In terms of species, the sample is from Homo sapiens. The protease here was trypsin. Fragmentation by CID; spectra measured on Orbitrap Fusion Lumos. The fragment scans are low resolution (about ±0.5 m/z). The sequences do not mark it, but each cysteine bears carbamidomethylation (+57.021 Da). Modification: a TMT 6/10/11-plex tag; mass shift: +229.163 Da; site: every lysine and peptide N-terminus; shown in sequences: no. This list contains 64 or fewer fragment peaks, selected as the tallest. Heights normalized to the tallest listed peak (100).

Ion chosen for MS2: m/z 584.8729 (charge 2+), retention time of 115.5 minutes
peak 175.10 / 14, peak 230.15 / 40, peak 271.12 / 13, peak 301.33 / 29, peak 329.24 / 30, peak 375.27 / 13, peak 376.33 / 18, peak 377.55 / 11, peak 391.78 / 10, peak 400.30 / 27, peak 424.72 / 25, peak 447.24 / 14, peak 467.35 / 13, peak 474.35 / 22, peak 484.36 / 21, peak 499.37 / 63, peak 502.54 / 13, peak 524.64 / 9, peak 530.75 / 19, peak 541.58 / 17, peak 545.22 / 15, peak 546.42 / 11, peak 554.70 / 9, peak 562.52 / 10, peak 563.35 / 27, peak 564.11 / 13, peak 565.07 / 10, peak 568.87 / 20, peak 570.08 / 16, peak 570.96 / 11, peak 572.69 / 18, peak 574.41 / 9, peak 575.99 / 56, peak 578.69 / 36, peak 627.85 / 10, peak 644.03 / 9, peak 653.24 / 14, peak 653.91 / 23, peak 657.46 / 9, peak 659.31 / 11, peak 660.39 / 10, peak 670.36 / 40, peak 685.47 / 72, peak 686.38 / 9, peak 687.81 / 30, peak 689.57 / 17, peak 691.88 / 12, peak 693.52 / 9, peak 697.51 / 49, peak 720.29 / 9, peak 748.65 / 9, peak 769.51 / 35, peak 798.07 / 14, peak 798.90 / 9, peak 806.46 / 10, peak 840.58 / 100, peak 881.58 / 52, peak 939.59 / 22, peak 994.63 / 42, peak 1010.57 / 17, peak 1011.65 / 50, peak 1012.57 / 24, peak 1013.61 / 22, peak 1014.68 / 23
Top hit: VAVWPVLR
Certainty: very strong
Elemental formula: C54[13C]4H94N13[15N]O11; Monoisotopic mass: 1167.7331 Da; Precursor error: -1.6 ppm; Explained intensity: 42%; Bonds covered: 6 of 7; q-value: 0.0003
Ions assigned:
175.10	y_1
301.33	a_1
329.24	b_1
400.30	b_2
467.35	y_4-17
484.36	y_4
499.37	b_3
575.99	prec-18^2+
657.46	a_4
670.36	y_5
685.47	b_4
686.38	b_4 13C
769.51	y_6
840.58	y_7
881.58	b_6
994.63	b_7